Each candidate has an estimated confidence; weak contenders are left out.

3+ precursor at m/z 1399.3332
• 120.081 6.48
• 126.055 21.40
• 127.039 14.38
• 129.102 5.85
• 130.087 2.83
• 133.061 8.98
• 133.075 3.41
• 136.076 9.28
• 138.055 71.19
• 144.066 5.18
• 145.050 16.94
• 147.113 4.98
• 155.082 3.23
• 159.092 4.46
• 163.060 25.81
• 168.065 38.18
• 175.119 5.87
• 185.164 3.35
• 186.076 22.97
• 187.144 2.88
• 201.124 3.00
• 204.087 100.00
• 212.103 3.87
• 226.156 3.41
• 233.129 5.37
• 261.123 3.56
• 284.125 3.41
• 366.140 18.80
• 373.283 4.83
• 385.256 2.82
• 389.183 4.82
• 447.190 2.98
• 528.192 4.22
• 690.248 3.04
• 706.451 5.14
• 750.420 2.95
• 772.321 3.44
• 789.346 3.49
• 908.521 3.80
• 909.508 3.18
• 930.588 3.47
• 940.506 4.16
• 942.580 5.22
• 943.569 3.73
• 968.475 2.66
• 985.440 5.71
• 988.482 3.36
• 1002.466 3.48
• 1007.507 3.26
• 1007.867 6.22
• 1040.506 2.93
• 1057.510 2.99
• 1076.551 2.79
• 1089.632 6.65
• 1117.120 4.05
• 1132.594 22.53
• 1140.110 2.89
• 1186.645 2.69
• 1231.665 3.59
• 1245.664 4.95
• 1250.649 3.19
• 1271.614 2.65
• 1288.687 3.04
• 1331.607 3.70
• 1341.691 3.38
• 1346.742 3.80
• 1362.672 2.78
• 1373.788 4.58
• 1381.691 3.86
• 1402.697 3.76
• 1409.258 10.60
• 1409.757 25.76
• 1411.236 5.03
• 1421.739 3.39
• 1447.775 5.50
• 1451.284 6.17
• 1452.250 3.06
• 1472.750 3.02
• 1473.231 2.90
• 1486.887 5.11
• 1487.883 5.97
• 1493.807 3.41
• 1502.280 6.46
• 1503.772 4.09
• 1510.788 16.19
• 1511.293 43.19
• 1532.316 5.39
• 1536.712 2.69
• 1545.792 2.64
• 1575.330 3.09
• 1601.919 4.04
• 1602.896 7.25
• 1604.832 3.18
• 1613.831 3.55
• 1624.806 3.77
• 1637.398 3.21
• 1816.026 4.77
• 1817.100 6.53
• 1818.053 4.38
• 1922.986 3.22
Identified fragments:
- 120.081: Imm-F
- 129.102: y1-H2O
- 130.087: y1-NH3
- 136.076: Imm-Y
- 138.055: ox HexNAc fragment
- 144.066: ox HexNAc fragment
- 147.113: y1
- 155.082: b2
- 168.065: ox HexNAc-2H2O
- 186.076: ox HexNAc-H2O
- 187.144: y3 2+
- 201.124: VT internal
- 204.087: ox HexNAc
- 284.125: b3
- 366.140: ox HexHexNAc
- 373.283: y3
- 447.190: b4
- 528.192: ox Hex2HexNAc
- 706.451: y6
- 772.321: b7-NH3
- 789.346: b7
- 908.521: y16 2+
- 942.580: y8
- 985.440: b9-NH3
- 1002.466: b9
- 1007.507: Y1 3+
- 1089.632: y9
- 1331.607: b12
- 1373.788: y12
- 1409.258: Y0 2+
- 1409.757: Y0 2+ iso1
- 1486.887: y13
- 1487.883: y13 iso1
- 1510.788: Y1 2+
- 1511.293: Y1 2+ iso1
- 1601.919: y14
- 1816.026: y16
Assignment: GPEYNEVN(+1378.48)VTLDLGQVFHVAYVLIK - fairly confident
Elemental formula: C183H287N33O78; Precursor error: +6.5 ppm; Residues whose order the peaks leave open: G1-P2, N5-V7, N8-V9, T10-L11, G14-V16, H18-V19, A20-V22

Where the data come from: The sample: strain: H9c2. Proteolysis: trypsin. Which fragmentation method? HCD.